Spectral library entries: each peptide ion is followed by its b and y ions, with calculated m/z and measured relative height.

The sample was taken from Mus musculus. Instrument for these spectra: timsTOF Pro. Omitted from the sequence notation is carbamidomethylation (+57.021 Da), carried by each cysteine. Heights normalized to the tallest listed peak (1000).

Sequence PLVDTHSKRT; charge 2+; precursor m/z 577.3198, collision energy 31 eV
1056.580 ... 295 = y9
943.496 ... 327 = y8
878.473 ... 218 = b8
844.427 ... 1000 = y7
750.378 ... 186 = b7
729.400 ... 473 = y6
663.346 ... 150 = b6
628.353 ... 509 = y5
526.287 ... 282 = b5
491.294 ... 614 = y4
425.239 ... 364 = b4
404.262 ... 286 = y3
310.213 ... 136 = b3

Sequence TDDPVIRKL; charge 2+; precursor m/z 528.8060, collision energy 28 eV
955.557 ... 508 = y8
925.510 ... 403 = b8
840.530 ... 371 = y7
797.415 ... 298 = b7
725.503 ... 1000 = y6
641.314 ... 444 = b6
628.450 ... 500 = y5
529.382 ... 226 = y4
528.230 ... 323 = b5
429.162 ... 516 = b4
416.298 ... 589 = y3
332.109 ... 613 = b3

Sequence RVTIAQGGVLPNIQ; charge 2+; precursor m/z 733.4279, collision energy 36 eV
996.547 ... 186 = y10
995.600 ... 554 = b10
925.510 ... 203 = y9
882.516 ... 268 = b9
797.452 ... 212 = y8
783.447 ... 273 = b8
740.430 ... 108 = y7
669.404 ... 433 = b6
584.340 ... 173 = y5
541.346 ... 182 = b5
471.256 ... 1000 = y4
470.309 ... 221 = b4